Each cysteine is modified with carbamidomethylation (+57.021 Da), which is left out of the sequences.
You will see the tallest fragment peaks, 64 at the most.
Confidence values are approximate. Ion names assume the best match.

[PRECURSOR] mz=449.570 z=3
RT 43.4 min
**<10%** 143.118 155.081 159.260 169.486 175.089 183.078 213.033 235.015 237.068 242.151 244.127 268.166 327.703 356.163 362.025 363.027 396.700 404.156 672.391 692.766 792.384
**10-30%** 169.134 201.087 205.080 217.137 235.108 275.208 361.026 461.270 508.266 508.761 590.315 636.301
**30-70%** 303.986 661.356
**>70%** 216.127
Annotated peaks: 275.208 y2 | 461.270 y4 | 590.315 y5 | 661.356 y6 | 792.384 y7 | 396.700 y7(2+) | 201.087 b2 | 508.266 y9-H2O(2+) | 508.761 y9-NH3(2+) | 183.078 b2-H2O
Candidates, best first: {"EAIQLMAEADKK": "confident"}
Modifications: none; Calculated monoisotopic mass: 1345.6912 Da; Matched intensity: 30%; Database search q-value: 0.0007; Source protein: Zgc:158643 (napbb, A1L245); Residues: 9-20; Taxon: Danio rerio; Measured neutral mass: 1345.688 Da; Order taken from the database: E1-A2, I3-L5, A9-D10

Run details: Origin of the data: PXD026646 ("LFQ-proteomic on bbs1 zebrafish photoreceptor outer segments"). The sample is from Danio rerio. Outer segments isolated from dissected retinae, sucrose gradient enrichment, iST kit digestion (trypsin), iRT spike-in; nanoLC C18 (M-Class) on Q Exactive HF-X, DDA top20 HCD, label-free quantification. Protease for the digest: trypsin. MS2 fragmentation method: HCD.